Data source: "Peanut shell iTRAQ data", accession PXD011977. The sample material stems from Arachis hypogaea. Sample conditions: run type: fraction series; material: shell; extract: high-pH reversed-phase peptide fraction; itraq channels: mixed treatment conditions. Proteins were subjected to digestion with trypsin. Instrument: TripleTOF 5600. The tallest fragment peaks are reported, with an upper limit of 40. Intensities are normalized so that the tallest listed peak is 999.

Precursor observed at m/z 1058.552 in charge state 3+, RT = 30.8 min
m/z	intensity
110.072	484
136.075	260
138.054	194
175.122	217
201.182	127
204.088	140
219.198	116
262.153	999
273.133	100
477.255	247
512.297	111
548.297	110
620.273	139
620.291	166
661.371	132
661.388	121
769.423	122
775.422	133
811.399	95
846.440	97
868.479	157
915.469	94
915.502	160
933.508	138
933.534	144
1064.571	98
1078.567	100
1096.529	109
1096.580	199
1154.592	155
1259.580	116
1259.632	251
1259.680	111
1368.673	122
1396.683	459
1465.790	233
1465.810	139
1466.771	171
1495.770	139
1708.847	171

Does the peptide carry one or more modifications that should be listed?
Yes (an iTRAQ 8-plex tag on the N-terminus).

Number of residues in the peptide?
It contains 27 residues.

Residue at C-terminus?
Arginine, i.e. R.

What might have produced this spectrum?
1. (itraq8)-GDALNASYYHVVNPLTNTAVGAEVTHR (confident, 99%)

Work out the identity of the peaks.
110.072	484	Imm-H
136.075	260	Imm-Y
138.054	194	n/a
175.122	217	y1+
201.182	127	n/a
204.088	140	n/a
219.198	116	n/a
262.153	999	n/a
273.133	100	n/a
477.255	247	b2+
512.297	111	y4+
548.297	110	b3+
620.273	139	n/a
620.291	166	n/a
661.371	132	n/a
661.388	121	b4+
769.423	122	n/a
775.422	133	b5+
811.399	95	n/a
846.440	97	b13-NH3++
868.479	157	y8+
915.469	94	b7-H2O+
915.502	160	n/a
933.508	138	b7+
933.534	144	n/a
1064.571	98	n/a
1078.567	100	b8-H2O+
1096.529	109	n/a
1096.580	199	b8+
1154.592	155	y11+
1259.580	116	n/a
1259.632	251	b9+
1259.680	111	n/a
1368.673	122	n/a
1396.683	459	b10+
1465.790	233	y14+
1465.810	139	n/a
1466.771	171	n/a
1495.770	139	b11+
1708.847	171	b13+